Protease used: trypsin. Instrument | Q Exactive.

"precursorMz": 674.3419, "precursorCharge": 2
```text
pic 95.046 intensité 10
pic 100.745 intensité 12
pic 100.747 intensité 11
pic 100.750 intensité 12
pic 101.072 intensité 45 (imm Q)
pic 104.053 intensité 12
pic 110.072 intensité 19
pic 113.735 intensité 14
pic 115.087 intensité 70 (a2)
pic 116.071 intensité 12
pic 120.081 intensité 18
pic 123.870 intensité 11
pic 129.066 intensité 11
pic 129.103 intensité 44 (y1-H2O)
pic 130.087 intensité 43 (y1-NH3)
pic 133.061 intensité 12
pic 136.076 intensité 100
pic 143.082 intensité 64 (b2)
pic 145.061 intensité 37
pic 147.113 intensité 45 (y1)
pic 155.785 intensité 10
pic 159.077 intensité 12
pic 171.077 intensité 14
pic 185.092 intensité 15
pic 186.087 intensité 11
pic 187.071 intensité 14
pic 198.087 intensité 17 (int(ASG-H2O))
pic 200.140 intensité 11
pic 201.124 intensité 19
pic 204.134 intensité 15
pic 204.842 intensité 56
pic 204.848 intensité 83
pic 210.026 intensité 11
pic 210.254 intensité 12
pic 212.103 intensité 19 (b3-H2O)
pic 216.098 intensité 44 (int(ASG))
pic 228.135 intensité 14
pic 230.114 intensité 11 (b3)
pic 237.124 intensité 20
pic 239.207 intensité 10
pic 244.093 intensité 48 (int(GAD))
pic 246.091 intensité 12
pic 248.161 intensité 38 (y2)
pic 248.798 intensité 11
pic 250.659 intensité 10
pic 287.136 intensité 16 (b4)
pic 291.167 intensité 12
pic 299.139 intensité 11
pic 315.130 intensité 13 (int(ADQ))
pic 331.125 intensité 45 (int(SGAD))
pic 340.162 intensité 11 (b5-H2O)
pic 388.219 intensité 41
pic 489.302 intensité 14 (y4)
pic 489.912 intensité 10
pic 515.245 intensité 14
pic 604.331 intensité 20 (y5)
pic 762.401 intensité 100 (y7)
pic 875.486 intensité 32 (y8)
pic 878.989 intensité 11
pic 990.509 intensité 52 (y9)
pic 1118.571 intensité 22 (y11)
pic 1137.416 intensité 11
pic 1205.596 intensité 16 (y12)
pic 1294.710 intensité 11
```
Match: AASGADLSADQLTK
P(correct): 99%
Other possibilities: none close
Modifications: none
Chemical formula: C55H94N16O23
Error: +1.1 ppm
Bond coverage: 10 of 13
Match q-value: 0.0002
Precursor neutral mass: 1346.669 Da
Order not shown by the fragments: S8-A9, Q11-L12